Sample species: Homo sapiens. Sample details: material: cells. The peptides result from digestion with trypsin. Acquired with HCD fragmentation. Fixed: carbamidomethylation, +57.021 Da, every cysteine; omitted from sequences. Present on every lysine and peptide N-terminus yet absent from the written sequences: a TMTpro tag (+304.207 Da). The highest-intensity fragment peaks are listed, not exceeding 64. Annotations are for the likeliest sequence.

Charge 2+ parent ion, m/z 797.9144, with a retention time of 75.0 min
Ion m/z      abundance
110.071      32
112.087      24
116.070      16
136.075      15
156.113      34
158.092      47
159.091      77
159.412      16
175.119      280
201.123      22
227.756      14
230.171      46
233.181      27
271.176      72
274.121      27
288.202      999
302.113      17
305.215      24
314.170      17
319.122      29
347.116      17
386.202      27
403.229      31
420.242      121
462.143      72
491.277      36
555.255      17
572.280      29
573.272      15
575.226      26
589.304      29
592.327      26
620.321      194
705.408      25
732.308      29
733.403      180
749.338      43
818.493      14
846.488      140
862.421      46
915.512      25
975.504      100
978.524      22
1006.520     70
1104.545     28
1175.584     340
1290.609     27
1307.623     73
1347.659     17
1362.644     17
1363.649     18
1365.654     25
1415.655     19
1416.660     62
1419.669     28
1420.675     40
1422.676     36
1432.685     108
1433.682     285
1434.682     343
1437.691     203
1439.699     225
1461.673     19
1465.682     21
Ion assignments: y1 +R at 175.119, y2 +L at 288.202, y3 +D at 403.229, y4 +W at 589.304, y5 +C at 749.338, y6 +L at 862.421, y7 +L at 975.504, y8 +E at 1104.545, y9 +A at 1175.584, b1 +D at 420.242, b2 +A at 491.277, b3 +E at 620.321, b4 +L at 733.403, b5 +L at 846.488, b6 +C at 1006.520, b8 +WD at 1307.623, y1-NH3 at 158.092, y2-NH3 at 271.176, y3-NH3 at 386.202, y4-NH3 at 572.280, y5-NH3 at 732.308, a3 at 592.327, a4 at 705.408, a5 at 818.493, a6 at 978.524, internal LC at 274.121, internal WD at 302.113, internal AEL at 314.170, internal CW-CO at 319.122, internal CW at 347.116, internal CWD at 462.143, internal LCWD at 575.226, Imm-R-NH3 at 112.087, Imm-W at 159.091, cleaved tag at 305.215
First choice: DAELLCWDLR (confident, 99%)
Calculated mass: 1593.8146 Da
Mass error: -0.2 ppm
From protein: Telomerase Cajal body protein 1 (WRAP53, Q9BUR4)
Organism: Homo sapiens